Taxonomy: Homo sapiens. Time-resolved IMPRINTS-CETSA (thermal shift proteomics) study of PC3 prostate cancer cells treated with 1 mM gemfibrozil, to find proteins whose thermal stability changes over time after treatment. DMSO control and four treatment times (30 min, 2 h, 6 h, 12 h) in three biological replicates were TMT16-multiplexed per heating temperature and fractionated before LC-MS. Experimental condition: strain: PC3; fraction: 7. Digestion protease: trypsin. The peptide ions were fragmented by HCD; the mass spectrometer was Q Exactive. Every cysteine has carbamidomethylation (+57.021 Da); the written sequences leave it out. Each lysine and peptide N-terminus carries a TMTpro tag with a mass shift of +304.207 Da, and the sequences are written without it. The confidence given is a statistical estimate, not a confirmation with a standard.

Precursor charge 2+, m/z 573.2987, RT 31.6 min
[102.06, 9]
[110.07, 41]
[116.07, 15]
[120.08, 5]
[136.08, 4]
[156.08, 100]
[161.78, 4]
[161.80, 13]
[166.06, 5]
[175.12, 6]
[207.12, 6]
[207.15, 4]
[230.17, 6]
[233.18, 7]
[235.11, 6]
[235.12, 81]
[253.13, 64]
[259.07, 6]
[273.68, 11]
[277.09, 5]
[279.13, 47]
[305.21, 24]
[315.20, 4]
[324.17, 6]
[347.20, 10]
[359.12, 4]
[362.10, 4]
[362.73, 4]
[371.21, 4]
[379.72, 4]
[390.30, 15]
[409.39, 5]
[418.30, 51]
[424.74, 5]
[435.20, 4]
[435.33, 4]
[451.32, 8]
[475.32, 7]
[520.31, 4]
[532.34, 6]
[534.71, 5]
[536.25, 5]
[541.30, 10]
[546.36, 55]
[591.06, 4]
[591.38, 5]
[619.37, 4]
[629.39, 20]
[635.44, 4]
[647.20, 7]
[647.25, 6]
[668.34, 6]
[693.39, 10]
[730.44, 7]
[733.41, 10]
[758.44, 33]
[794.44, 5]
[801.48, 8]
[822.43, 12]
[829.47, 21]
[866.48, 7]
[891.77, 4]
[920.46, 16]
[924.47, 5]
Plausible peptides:
* LQM(+15.99)EAPH, secure, 99%
PTMs: oxidation on M3 | Calculated mass: 1144.5871 Da | Cleavages seen: 6 of 6 | Source protein: Eukaryotic initiation factor 4A-I (EIF4A1, P60842) | Location: 147-153 | Organism: Homo sapiens
Matched peaks:
  102.06 Imm-E
  110.07 Imm-H
  156.08 y1
  235.12 y2-H2O
  253.13 y2
  259.07 internal M(+15.99)E-H2O
  277.09 internal M(+15.99)E
  305.21 tag ion
  324.17 y3
  390.30 a1
  418.30 b1
  435.20 y4-H2O
  536.25 y5-CH4SO
  541.30 prec-CH4SO²⁺
  546.36 b2
  629.39 b3-CH4SO
  693.39 b3
  758.44 b4-CH4SO
  794.44 a4
  822.43 b4
  829.47 b5-CH4SO